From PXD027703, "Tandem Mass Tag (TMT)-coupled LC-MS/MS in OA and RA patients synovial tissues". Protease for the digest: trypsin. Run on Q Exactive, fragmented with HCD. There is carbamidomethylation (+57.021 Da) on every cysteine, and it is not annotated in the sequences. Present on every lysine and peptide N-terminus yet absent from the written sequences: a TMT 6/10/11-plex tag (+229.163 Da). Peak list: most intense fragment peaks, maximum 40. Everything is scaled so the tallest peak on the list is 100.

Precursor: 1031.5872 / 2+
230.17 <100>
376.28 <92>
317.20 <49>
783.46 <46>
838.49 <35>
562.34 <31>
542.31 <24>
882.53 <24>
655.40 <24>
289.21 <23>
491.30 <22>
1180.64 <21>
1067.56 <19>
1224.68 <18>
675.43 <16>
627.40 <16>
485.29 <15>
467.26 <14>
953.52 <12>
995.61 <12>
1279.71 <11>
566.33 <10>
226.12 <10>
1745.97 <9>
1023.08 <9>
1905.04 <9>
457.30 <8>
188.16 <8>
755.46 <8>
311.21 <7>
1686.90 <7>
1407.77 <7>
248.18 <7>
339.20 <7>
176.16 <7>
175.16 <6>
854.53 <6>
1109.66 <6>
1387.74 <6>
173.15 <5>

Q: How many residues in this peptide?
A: The peptide is 15 residues long.

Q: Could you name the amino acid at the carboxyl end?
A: Lysine, K.

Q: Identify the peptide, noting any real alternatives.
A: SPAGLQVLNDYLADK
Certainty: confident

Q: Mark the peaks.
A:
| m/z | ion |
|---|---|
| 230.17 | whole tag |
| 376.28 | y1 |
| 317.20 | b1 |
| 783.46 | b6 |
| 838.49 | y5 |
| 562.34 | y3 |
| 542.31 | b4 |
| 882.53 | b7 |
| 655.40 | b5 |
| 289.21 | a1 |
| 491.30 | y2 |
| 1180.64 | y8 |
| 1067.56 | y7 |
| 1224.68 | b10 |
| 675.43 | y4 |
| 627.40 | a5 |
| 485.29 | b3 |
| 467.26 | int(PAGLQ) |
| 953.52 | y6 |
| 995.61 | b8 |
| 1279.71 | y9 |
| 566.33 | int(PAGLQV) |
| 226.12 | int(PAG) |
| 1745.97 | y14 |
| 1023.08 | prec-NH3 2+ |
| 457.30 | a3 |
| 755.46 | a6 |
| 1686.90 | b14 |
| 1407.77 | y10 |
| 339.20 | int(PAGL) |
| 854.53 | a7 |
| 1109.66 | b9 |
| 1387.74 | b11 |

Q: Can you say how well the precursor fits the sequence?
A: Calc. m/z 1031.5829, error +4.2 ppm.

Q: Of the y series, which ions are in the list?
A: y1, y2, y3, y4, y5, y6, y7, y8, y9, y10 and y14.

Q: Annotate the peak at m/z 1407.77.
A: The ion observed at m/z 1407.77 is y10. It represents the last 10 residues (QVLNDYLADK), charge 1+.